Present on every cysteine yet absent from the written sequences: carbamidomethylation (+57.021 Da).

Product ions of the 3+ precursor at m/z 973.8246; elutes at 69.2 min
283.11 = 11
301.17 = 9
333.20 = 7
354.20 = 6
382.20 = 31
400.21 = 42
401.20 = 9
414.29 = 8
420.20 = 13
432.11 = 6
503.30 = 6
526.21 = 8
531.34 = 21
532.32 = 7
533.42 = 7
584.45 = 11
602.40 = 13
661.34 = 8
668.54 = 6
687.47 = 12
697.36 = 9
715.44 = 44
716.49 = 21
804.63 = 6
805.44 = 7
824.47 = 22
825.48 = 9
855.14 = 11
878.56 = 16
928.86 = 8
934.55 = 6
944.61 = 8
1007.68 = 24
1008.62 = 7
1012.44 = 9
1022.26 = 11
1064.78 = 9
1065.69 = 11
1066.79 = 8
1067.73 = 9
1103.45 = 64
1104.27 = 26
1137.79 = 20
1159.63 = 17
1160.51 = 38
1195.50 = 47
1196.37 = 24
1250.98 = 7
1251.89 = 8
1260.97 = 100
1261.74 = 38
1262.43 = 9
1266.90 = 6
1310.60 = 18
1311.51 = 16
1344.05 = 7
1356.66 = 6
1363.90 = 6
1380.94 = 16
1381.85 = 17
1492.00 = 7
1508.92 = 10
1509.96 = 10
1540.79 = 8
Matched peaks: 333.20: y3 +VSK, 420.20: y4 +S, 533.42: y5 +L, 661.34: y6 +Q, 824.47: y7 +Y, 1137.79: y10 +ANK, 1266.90: y11 +E, 1380.94: y12 +N, 1508.92: y13 +Q, 804.63: y14^2+ +V, 855.14: y15^2+ +T, 928.86: y16^2+ +F, 1103.45: y19^2+ +YEG, 1159.63: y20^2+ +I, 1195.50: y21^2+ +A, 1260.97: y22^2+ +M, 1310.60: y23^2+ +V, 301.17: b3 +GDK, 400.21: b4 +V, 531.34: b5 +M, 602.40: b6 +A, 715.44: b7 +I, 878.56: b8 +Y, 1007.68: b9 +E, 1064.78: b10 +G, 1250.98: b22^2+, 1344.05: b24^2+ +SV, 934.55: y8-H2O, 1363.90: y12-NH3, 1251.89: y22-H2O^2+, 283.11: b3-H2O, 382.20: b4-H2O, 584.45: b6-H2O, 503.30: a5, 687.47: a7, 697.36: b7-H2O or b13-H2O^2+, 401.20: b4 isotope, 532.32: b5 isotope, 716.49: b7 isotope, 825.48: y7 isotope, 1008.62: b9 isotope, 1381.85: y12 isotope, 1509.96: y13 isotope
Rank 1: GDKVMAIYEGFTVQNEANKYQLSVSK, confident, 99%
Modified residues: none; Formula: C129H203N33O42S; Calculated mass: 2918.4484 Da; Error: +1.2 ppm; Share of listed intensity explained: 74%; Cleavages seen: 20 of 25; Measured neutral mass: 2918.452 Da; Order not shown by the fragments: G1-K3, A17-K19, S25-K26

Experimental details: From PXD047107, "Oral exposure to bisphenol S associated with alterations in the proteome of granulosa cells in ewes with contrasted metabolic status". The sample under study is from Ovis aries. Recorded for this sample: strain: Ile-de-France; material: granulosa cells from preovulatory follicles; fraction: gel band 3. Proteolysis: trypsin. Mass spectrometer used: LTQ Orbitrap Velos. Fragment tolerance: 0.5 m/z.